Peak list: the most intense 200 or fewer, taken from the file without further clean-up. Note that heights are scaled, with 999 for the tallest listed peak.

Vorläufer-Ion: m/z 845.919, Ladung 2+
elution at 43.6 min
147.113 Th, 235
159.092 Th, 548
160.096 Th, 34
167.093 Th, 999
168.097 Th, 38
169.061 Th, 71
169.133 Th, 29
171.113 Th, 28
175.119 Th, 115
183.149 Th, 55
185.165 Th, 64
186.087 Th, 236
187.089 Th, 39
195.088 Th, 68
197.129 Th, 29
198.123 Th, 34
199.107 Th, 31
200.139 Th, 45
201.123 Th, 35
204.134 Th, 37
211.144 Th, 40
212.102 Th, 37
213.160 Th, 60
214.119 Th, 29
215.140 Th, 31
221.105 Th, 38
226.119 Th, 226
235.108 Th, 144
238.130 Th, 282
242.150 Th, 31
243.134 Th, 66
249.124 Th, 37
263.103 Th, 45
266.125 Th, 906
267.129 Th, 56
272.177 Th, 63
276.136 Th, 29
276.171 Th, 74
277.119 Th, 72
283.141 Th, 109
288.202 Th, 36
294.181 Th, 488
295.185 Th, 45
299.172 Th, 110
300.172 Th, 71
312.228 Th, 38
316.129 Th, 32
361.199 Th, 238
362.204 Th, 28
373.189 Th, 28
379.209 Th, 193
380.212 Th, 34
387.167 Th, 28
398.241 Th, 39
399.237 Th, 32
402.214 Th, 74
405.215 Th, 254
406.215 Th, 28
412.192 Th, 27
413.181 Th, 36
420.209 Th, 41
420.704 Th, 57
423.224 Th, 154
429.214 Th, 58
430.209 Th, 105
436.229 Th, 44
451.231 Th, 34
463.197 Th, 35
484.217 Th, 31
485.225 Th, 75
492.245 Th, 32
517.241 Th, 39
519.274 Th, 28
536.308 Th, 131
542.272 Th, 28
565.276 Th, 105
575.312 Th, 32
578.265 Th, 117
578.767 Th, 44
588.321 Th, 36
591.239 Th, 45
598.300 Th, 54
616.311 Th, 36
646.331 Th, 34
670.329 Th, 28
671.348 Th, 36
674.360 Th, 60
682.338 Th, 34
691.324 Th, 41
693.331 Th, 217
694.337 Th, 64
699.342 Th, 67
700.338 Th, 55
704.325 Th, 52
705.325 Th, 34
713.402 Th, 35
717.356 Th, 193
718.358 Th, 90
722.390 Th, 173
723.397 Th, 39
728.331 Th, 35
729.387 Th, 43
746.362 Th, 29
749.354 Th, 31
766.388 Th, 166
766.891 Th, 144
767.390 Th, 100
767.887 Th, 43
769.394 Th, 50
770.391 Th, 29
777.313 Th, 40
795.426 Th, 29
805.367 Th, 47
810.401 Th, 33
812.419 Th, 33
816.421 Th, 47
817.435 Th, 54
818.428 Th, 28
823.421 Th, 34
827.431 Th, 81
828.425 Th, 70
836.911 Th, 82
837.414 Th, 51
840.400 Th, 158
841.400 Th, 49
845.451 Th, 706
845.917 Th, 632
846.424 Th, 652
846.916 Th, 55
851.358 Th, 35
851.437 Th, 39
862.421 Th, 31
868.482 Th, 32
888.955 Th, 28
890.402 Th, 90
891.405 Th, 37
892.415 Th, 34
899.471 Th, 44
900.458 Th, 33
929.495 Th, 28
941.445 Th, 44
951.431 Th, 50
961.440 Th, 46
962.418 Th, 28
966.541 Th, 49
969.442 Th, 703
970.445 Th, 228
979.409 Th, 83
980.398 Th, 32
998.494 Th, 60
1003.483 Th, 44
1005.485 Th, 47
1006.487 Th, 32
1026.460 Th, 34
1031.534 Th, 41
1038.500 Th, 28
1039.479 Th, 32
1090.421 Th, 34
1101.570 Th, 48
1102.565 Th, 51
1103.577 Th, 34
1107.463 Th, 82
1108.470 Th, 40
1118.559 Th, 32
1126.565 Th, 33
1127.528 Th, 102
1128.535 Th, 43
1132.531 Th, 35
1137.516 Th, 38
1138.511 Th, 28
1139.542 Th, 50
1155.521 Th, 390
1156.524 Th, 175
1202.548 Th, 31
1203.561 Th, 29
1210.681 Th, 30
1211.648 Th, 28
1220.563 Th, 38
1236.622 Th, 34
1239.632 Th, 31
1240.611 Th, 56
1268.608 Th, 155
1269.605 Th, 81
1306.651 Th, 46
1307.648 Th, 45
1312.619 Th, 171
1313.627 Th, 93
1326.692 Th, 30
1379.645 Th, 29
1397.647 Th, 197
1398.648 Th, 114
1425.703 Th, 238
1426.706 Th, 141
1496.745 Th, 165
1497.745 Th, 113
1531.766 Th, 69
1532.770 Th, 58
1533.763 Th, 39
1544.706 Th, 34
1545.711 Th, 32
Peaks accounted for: 147.113 y1, 294.181 y2, 423.224 y3, 536.308 y4, 722.390 y5, 851.437 y6, 998.494 y7, 1126.565 y8, 1312.619 y10, 1425.703 y11, 1496.745 y12, 266.125 b2, 379.209 b3, 436.229 b4, 565.276 b5, 693.331 b6, 840.400 b7, 420.704 b7^2+, 969.442 b8, 485.225 b8^2+, 1155.521 b9, 578.265 b9^2+, 1268.608 b10, 1397.647 b11, 1544.706 b12, 276.171 y2-H2O, 405.215 y3-H2O, 361.199 b3-H2O, 412.192 b7-NH3^2+, 951.431 b8-H2O, 1137.516 b9-H2O, 1379.645 b11-H2O, 167.093 a1, 238.130 a2, 941.445 a8, 1127.528 a9, 1240.611 a10, 836.911 precursor-H2O^2+, 845.917 precursor^2+, 171.113 internal IG, 215.140 internal IE-CO, 242.150 internal AIG, 243.134 internal IE, 249.124 internal FE-CO, 272.177 internal WI-CO, 276.136 internal QF, 277.119 internal FE, 300.172 internal WI, 316.129 internal EW, 429.214 internal EWI, 463.197 internal FEW, 159.092 W immonium, 160.096 W immonium isotope, 168.097 a1 isotope, 267.129 b2 isotope, 295.185 y2 isotope, 362.204 b3-H2O isotope, 380.212 b3 isotope, 406.215 y3-H2O isotope, 578.767 b9^2+ isotope, 694.337 b6 isotope, 723.397 y5 isotope, 837.414 precursor-H2O^2+ isotope, 841.400 b7 isotope, 846.424 precursor^2+ isotope, 970.445 b8 isotope, 1128.535 a9 isotope, 1138.511 b9-H2O isotope, 1156.524 b9 isotope, 1269.605 b10 isotope, 1313.627 y10 isotope, 1398.648 b11 isotope, 1426.706 y11 isotope, 1497.745 y12 isotope, 1545.711 b12 isotope
Sequence: H[Carbamidomethyl]AIGEQFEWIEFK [medium, 70%]; [Carbamidomethyl]-HAIGEQFEWIEFK [very low, 15%]
Protein's organism: Arabidopsis thaliana

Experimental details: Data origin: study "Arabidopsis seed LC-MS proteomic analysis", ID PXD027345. Organism of origin: Arabidopsis thaliana. Conditions of this sample: strain: Columbia-0; material: germinating seeds; genotype: wild type; extract: total protein, chloroform/methanol precipitation, tryptic digest. Enzyme: trypsin. The instrument was Q Exactive HF, and the fragmentation method was HCD.